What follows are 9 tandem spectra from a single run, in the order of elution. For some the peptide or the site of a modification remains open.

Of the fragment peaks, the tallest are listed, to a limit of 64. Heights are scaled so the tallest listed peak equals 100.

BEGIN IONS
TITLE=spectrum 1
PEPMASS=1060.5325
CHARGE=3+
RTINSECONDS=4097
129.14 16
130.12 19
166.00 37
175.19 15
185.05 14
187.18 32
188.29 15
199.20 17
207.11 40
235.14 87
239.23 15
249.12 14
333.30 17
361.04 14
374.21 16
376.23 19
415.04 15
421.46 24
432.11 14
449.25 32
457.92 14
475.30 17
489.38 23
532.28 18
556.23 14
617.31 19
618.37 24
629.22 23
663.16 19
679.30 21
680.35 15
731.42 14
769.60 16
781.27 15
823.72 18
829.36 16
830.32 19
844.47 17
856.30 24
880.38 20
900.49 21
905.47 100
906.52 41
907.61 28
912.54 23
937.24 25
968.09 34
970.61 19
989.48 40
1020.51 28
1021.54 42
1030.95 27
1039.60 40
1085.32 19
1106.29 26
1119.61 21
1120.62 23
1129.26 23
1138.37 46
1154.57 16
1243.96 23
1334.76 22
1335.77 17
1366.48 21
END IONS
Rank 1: TLPHPFVDRDM[Oxidation]VIVADTHVDPEFGTGAVK (0.90)
Intensity explained: 34%; Backbone bonds with an ion: 10 of 28; Protein's organism: Mycolicibacterium smegmatis; Stretches of unproven order: T1-L2, P3-H4, P5-I13, V14-H18, P21-E22, G26-K29
Labelled peaks:
ion	m/z
y1-18	129.14
y1-17	130.12
a2	187.18
y4	374.21
b4	449.25
y5	475.30
y6	532.28
y7	679.30
b13^2	769.60
y9	905.47
y9+i	906.52
y27^3	989.48
y10	1020.51
b18^2	1030.95
y11	1119.61
b20-18^2	1129.26
b20^2	1138.37
y25^2	1366.48

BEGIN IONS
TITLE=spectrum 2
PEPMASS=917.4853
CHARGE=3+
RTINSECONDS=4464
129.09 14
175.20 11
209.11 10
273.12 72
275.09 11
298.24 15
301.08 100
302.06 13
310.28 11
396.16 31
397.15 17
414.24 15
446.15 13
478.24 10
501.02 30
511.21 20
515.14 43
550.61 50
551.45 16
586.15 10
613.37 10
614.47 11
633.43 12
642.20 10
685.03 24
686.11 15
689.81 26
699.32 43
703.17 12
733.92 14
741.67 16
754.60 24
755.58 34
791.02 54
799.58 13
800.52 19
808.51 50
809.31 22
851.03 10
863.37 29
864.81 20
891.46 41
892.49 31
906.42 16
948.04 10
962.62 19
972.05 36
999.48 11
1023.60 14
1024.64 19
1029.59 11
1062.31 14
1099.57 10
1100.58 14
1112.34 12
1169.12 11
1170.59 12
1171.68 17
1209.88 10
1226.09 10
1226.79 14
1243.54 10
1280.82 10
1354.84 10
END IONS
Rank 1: HYIGGILHHAPSLLAFTNPTVNSYK (0.99)
Intensity explained: 57%; Backbone bonds with an ion: 15 of 24; Protein's organism: Mycolicibacterium smegmatis; Stretches of unproven order: H1-Y2, G4-L7, P11-S12, T17-N18, P19-V21, Y24-K25
Labelled peaks:
ion	m/z
y1-18	129.09
a2	273.12
b2	301.08
y2	310.28
b3-18	396.16
y3	397.15
b3	414.24
b8^2	446.15
y4	511.21
b9^2	515.14
b10^2	550.61
b12-18^2	633.43
b12^2	642.20
b13-18^2	689.81
b13^2	699.32
b14^2	755.58
b15^2	791.02
y7	808.51
b16^2	864.81
b8	891.46
b18^2	972.05
y18^2	999.48
y9	1023.60
b10	1099.57
y10	1170.59
y23^2	1226.09

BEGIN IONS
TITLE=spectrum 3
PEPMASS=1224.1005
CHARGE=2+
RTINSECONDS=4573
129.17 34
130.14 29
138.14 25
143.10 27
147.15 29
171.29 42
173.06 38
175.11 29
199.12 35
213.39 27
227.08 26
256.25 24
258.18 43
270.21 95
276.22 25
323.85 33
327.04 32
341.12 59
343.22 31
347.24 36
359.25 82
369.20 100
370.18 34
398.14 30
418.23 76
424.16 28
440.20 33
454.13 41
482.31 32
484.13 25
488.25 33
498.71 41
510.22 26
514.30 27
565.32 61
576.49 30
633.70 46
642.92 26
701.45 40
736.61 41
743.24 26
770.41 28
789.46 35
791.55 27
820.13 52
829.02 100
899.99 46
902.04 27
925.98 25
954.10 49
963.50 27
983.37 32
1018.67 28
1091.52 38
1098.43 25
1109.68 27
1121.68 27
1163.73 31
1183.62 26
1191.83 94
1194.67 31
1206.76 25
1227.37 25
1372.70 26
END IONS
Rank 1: AVVVIDDEDRENEGDLIFAAEK (0.99)
Intensity explained: 32%; Backbone bonds with an ion: 12 of 21; Protein's organism: Mycolicibacterium smegmatis; Stretches of unproven order: A1-V3, D7-E11, N12-E13, G14-D15
Labelled peaks:
ion	m/z
y1-18	129.17
a2	143.10
y1	147.15
b3	270.21
y2	276.22
y3	347.24
b4	369.20
b4+i	370.18
y4	418.23
b5	482.31
y5	565.32
y7	791.55
b15^2	829.02
y16^2	925.98
y9	963.50
y17^2	983.37
y11	1206.76

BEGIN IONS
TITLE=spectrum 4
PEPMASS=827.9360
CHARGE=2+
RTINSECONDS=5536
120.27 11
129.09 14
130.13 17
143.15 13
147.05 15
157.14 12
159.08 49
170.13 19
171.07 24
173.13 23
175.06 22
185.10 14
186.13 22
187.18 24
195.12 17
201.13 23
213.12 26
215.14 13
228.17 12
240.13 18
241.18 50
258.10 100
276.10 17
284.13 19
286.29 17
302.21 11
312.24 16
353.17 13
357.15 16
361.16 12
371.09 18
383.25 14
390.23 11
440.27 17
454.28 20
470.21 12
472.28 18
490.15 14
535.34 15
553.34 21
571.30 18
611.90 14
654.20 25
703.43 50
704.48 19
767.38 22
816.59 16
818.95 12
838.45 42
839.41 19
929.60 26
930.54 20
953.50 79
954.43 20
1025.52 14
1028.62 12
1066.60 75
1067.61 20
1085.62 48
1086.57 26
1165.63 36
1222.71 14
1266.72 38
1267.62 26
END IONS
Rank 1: TSSITVLDALTYAGSR (0.99)
Intensity explained: 45%; Backbone bonds with an ion: 11 of 15; Protein's organism: Mycolicibacterium smegmatis; Stretches of unproven order: T1-S3, A13-S15
Labelled peaks:
ion	m/z
y1-18	157.14
b2-18	171.07
y1	175.06
b3-18	258.10
b3	276.10
a4	361.16
y4	390.23
b5-18	472.28
b5	490.15
y5	553.34
b6-18	571.30
y6	654.20
y7	767.38
precursor-18^2	818.95
y8	838.45
y8+i	839.41
y9	953.50
y9+i	954.43
y10	1066.60
y10+i	1067.61
y11	1165.63
y12	1266.72
y12+i	1267.62

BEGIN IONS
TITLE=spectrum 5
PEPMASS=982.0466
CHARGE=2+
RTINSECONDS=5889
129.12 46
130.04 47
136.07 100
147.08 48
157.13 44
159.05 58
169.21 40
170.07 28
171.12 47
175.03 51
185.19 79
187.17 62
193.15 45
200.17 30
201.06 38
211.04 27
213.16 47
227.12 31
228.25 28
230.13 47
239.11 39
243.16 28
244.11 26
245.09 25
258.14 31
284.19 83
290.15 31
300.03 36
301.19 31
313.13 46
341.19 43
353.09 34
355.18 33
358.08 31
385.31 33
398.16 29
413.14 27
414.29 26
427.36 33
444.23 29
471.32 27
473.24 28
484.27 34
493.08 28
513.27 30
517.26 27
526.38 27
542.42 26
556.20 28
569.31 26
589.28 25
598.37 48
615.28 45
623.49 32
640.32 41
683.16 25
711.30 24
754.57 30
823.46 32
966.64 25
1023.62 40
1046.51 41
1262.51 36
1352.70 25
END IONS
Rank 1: VALVTGAASGIGAAIASAYATK (0.90)
Intensity explained: 23%; Backbone bonds with an ion: 9 of 21; Protein's organism: Mycolicibacterium smegmatis; Stretches of unproven order: V1-A2, V4-T5, G6-G10, A13-I15, S17-T21
Labelled peaks:
ion	m/z
y1-18	129.12
Y immonium	136.07
y1	147.08
b2	171.12
b3	284.19
b5	484.27
a6	513.27
y12^2	569.31
y6	640.32
y7	711.30
y10	966.64
y11	1023.62

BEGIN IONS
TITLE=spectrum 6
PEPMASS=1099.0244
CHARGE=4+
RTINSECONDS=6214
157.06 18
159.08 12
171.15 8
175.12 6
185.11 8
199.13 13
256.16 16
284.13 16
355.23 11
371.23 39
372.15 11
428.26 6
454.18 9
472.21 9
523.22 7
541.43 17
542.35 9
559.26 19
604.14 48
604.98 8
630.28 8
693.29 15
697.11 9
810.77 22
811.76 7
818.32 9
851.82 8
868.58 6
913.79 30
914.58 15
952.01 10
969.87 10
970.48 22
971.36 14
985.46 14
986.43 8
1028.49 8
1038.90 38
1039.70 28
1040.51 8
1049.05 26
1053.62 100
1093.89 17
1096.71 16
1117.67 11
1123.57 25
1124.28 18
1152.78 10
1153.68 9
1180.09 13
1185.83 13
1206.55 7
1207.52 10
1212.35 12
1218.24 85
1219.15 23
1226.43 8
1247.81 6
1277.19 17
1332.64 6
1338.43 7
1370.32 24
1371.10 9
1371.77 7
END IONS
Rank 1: LADAEADC[Carbamidomethyl]ELVSEWMNRPHLVEAWEYPWPPQRWRR (0.50); or anything else (0.50)
Labelled peaks:
ion	m/z
a2 or y1-18	157.06
W immonium	159.08
y1	175.12
b2	185.11
b4	371.23
b4+i	372.15
a5	472.21
a8	818.32
y15^2	1028.49

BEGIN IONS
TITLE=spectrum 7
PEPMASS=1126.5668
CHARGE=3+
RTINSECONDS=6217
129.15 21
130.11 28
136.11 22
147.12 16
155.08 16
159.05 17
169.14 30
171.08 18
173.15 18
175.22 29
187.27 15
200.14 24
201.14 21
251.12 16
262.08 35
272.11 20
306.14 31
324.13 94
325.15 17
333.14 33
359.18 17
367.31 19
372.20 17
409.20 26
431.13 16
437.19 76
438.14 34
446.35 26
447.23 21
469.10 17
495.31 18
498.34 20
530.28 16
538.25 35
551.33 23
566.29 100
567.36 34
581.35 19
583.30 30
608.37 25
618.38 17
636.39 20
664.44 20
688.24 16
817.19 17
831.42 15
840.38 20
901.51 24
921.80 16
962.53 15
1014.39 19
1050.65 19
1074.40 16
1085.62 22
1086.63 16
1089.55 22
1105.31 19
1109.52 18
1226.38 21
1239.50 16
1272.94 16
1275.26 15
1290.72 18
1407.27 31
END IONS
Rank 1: GEHLEPGDGPIVVGIDDSPAAEHALAAALELADK (0.90)
Intensity explained: 48%; Backbone bonds with an ion: 12 of 33; Protein's organism: Mycolicibacterium smegmatis; Stretches of unproven order: G1-H3, P6-P10, I11-V12, V13-H23, A24-L25, L29-E30
Labelled peaks:
ion	m/z
y1-18	129.15
y1-17	130.11
y1	147.12
a2	159.05
b2-18	169.14
y2	262.08
b3-18	306.14
b3	324.13
y3	333.14
a4 or b8-18^2	409.20
b4	437.19
y4	446.35
b10^2	495.31
a5	538.25
b5	566.29
b5+i	567.36
y6	688.24
y9	901.51
b21^2 or y10	1014.39
y11	1085.62
y11+i	1086.63
y22^2	1089.55
b25^2	1239.50

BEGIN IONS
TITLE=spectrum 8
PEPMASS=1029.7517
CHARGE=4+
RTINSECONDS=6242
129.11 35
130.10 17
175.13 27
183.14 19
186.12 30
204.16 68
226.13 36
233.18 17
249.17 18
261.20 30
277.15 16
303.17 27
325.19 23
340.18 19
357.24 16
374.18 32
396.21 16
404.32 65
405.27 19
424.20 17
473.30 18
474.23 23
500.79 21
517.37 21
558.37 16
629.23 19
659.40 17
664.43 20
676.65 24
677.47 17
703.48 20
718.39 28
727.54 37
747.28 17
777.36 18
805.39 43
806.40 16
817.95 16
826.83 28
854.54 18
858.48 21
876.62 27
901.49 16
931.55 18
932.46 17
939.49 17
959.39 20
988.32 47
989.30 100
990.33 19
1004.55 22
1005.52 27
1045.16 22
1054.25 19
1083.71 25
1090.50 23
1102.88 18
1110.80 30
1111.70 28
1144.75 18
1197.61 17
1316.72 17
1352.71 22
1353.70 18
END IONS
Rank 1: FEDEFHPELQFDKPYLLAMANAGPGTNGSQFFITVGK (0.90)
Intensity explained: 34%; Backbone bonds with an ion: 12 of 36; Protein's organism: Mycolicibacterium smegmatis; Stretches of unproven order: F1-E2, D3-H6, P7-A18, M19-T26, G28-S29, G36-K37
Labelled peaks:
ion	m/z
y1-18	129.11
y2-18	186.12
y2	204.16
a2	249.17
b2	277.15
y3	303.17
b3-18	374.18
y4	404.32
y4+i	405.27
y5	517.37
y6	664.43
a6	777.36
b6	805.39
b6+i	806.40
y8	939.49
y10	1083.71
b30^3	1102.88
b18^2	1110.80
y11	1197.61

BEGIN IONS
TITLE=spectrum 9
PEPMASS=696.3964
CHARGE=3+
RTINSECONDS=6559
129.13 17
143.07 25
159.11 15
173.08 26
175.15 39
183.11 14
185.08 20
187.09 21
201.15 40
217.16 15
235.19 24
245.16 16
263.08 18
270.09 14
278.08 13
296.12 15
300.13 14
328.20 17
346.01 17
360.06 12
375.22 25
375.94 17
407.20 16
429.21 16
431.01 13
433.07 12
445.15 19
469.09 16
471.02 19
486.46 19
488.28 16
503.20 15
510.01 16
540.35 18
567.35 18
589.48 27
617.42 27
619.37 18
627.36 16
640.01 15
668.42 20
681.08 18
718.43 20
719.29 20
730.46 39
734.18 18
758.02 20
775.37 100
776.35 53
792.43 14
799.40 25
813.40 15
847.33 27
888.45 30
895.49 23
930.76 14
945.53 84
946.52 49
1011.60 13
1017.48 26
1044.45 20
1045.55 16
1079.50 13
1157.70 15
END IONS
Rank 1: LSIPFTTGLLVGIGETLAER (0.99)
Intensity explained: 39%; Backbone bonds with an ion: 10 of 19; Stretches of unproven order: L1-S2, I3-L9, L10-V11, A18-E19
Labelled peaks:
ion	m/z
a2	173.08
y1	175.15
b2-18	183.11
b2	201.15
y3	375.22
y4	488.28
b5-18	540.35
y5	589.48
y6	718.43
y7	775.37
y7+i	776.35
y8	888.45
y9	945.53
y9+i	946.52
y11	1157.70

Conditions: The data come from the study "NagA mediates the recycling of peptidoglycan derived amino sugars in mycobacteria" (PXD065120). Sample origin: Mycolicibacterium smegmatis. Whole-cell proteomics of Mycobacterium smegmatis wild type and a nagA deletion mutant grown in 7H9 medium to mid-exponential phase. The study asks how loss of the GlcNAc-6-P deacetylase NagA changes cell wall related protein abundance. Experimental condition: material: whole cells; medium: Middlebrook 7H9; time: mid-exponential phase (OD600 0.8); genotype: nagA deletion mutant. The digest was prepared with trypsin. Data were collected on Orbitrap Fusion. Low-resolution MS/MS; allow 0.5 m/z on fragment masses.